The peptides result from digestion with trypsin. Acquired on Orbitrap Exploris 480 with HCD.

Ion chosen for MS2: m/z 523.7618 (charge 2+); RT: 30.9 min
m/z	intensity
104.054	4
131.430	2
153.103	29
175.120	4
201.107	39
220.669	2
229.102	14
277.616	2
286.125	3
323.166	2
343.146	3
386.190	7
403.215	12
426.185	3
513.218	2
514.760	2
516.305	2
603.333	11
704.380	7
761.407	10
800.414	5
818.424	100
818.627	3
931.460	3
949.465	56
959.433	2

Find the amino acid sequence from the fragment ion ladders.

For the precursor at m/z 523.7618 in charge state 2+, the neutral mass is 1045.509 Da.

y ladder from the C-terminus, baseline water + proton = 19.018:
y1 175.120: +156.102 = R
y3 403.215: +228.095 = a gap, perhaps D + L/I, or E + V, or M + P, or N + N
y4 516.305: +113.090 = L/I
y5 603.333: +87.028 = S
y6 704.380: +101.047 = T
y7 761.407: +57.027 = G
y8 818.424: +57.017 = G
y9 949.465: +131.041 = M
Between the last y ion and the whole peptide (MH+): 97.05 = P

b series from the N-terminal end, starting value H+ (1.007):
b2 229.102: +228.095 = a gap, perhaps D + L/I, or E + V, or M + P, or N + N
b3 286.125: +57.023 = G
b4 343.146: +57.021 = G

Together the steps give PMGGTSL[gap 228.095]R, with each open stretch written as its mass. L is written for L/I.

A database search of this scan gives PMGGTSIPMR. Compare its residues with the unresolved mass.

228.095 Da is PM, whose residues add up to 228.093.
Peptide mass: 1045.505 Da (calculated).

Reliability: very strong
Ions assigned:
104.05: imm M
175.12: y1
201.11: a2
229.10: b2
286.13: b3
343.15: b4
386.19: y3-NH3
403.22: y3
426.19: b5-H2O
513.22: b6-H2O
514.76: p-H2O²⁺
516.31: y4
603.33: y5
704.38: y6
761.41: y7
800.41: y8-H2O
818.42: y8
931.46: y9-H2O
949.47: y9